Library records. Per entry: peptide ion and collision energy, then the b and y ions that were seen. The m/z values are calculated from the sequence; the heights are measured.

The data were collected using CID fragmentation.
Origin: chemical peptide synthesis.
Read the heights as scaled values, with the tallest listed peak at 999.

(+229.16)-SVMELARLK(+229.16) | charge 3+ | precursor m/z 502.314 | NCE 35
317.202 30 b1+
323.234 20 y3++
358.753 30 y4++
376.276 250 y1+
415.295 819 y5++
416.271 90 b2+
479.816 20 y6++
489.360 230 y2+
508.792 140 b7++
545.336 50 y7++
547.311 70 b3+
565.334 50 b8++
594.870 80 y8++
676.354 999 b4+
789.438 90 b5+
860.475 40 b6+

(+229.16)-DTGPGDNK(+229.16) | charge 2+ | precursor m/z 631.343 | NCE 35
345.197 260 b1+
376.276 100 y1+
380.214 20 y5++
446.245 140 b2+
459.248 40 y7++
490.319 989 y2+
503.266 190 b3+
600.319 679 b4+
605.346 100 y3+
657.341 50 b5+
662.367 50 y4+
759.420 210 y5+
772.367 999 b6+
816.441 220 y6+
886.410 50 b7+
917.489 300 y7+

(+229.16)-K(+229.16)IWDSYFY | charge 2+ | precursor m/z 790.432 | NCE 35
329.150 40 y2+
501.313 979 b4++
544.829 290 b5++
587.428 80 b1+
626.361 999 b6++
694.272 20 y5+
699.895 609 b7++
700.512 460 b2+
886.591 30 b3+
1001.618 50 b4+
1088.651 30 b5+
1251.714 60 b6+

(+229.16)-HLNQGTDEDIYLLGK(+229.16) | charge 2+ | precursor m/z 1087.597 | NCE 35
367.229 297 b1+
376.276 166 y1+
433.297 523 y2+
480.313 321 b2+
498.259 12 b7++
546.381 488 y3+
594.356 190 b3+
620.294 309 b9++
659.465 345 y4+
676.836 71 b10++
698.382 24 y10++
722.415 250 b4+
758.367 48 b11++
779.436 143 b5+
814.910 12 b12++
822.529 392 y5+
880.484 59 b6+
899.962 12 b14++
904.486 24 y14++
935.613 833 y6+
995.511 999 b7+
1050.640 285 y7+
1124.553 155 b8+
1179.682 820 y8+
1239.580 892 b9+
1294.709 131 y9+
1352.664 214 b10+
1395.757 36 y10+
1452.778 309 y11+
1515.728 250 b11+
1580.837 48 y12+
1628.812 274 b12+
1694.880 202 y13+
1741.896 297 b13+
1798.917 36 b14+
1807.964 155 y14+

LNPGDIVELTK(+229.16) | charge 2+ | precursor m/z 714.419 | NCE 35
376.276 260 y1+
477.323 220 y2+
497.235 20 b5+
590.407 120 y3+
600.855 999 y9++
610.320 40 b6+
657.877 20 y10++
719.450 30 y4+
818.518 130 y5+
838.430 50 b8+
931.603 40 y6+
951.515 100 b9+
1046.630 20 y7+
1052.562 110 b10+
1200.704 40 y9+

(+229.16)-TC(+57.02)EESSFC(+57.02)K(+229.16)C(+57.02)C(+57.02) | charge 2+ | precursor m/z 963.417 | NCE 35
331.218 70 b1+
339.079 10 y2+
491.249 120 b2+
502.222 20 y5++
545.738 40 y6++
620.291 460 b3+
696.337 260 y3+
718.296 30 y9++
749.334 450 b4+
794.381 490 b9++
836.366 270 b5+
856.368 430 y4+
874.396 999 b10++
923.398 270 b6+
1003.436 180 y5+
1070.466 130 b7+
1090.468 200 y6+
1177.500 440 y7+
1230.497 160 b8+
1306.543 240 y8+
1435.585 100 y9+
1595.616 130 y10+

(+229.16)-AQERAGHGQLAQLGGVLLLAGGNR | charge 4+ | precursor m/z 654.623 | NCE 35
346.183 60 y3+
403.205 290 y4+
474.242 160 y5+
492.934 20 b12+++
530.628 30 b13+++
568.643 20 b15+++
570.348 10 y12++
587.326 90 y6+
601.666 160 b16+++
639.349 320 b10++
677.055 420 b18+++
700.410 50 y7+
714.750 629 b19+++
738.897 999 b12++
757.436 300 b21+++
776.443 80 b22+++
795.439 20 b13++
813.494 20 y8+
814.457 20 b23+++
852.461 10 b15++
901.995 40 b16++
958.537 20 b17++
1015.079 10 b18++

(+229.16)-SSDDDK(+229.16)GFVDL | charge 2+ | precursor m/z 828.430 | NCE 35
519.261 100 b3+
553.790 30 b6++
582.301 30 b7++
634.288 140 b4+
655.835 160 b8++
670.333 40 y10++
705.369 170 b9++
749.315 230 b5+
762.883 999 b10++
907.545 150 y6+
1022.572 80 y7+
1137.599 40 y8+

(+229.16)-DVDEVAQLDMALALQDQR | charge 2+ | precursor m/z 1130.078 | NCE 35
345.197 100 b1+
444.266 100 b2+
546.263 100 y4+
559.292 624 b3+
580.790 50 y10++
659.347 75 y5+
688.335 450 b4+
701.361 25 y12++
730.384 200 y6+
787.404 500 b5+
843.468 325 y7+
858.441 250 b6+
914.505 125 y8+
986.499 300 b7+
1045.546 999 y9+
1099.583 475 b8+
1160.573 275 y10+
1214.610 774 b9+
1273.657 225 y11+
1345.651 150 b10+
1401.715 100 y12+
1416.688 125 b11+
1472.753 425 y13+
1529.772 225 b12+
1571.821 100 y14+
1600.809 75 b13+
1700.864 400 y15+
1713.893 100 b14+
1914.959 75 y17+
1956.979 275 b16+

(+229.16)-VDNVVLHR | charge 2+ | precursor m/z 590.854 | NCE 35
175.119 200 y1+
312.178 50 y2+
329.239 160 b1+
425.262 90 y3+
444.266 939 b2+
503.798 130 b7++
524.330 170 y4+
558.308 519 b3+
623.399 100 y5+
657.377 310 b4+
737.442 999 y6+
756.445 579 b5+
852.469 380 y7+
869.529 919 b6+
1006.588 480 b7+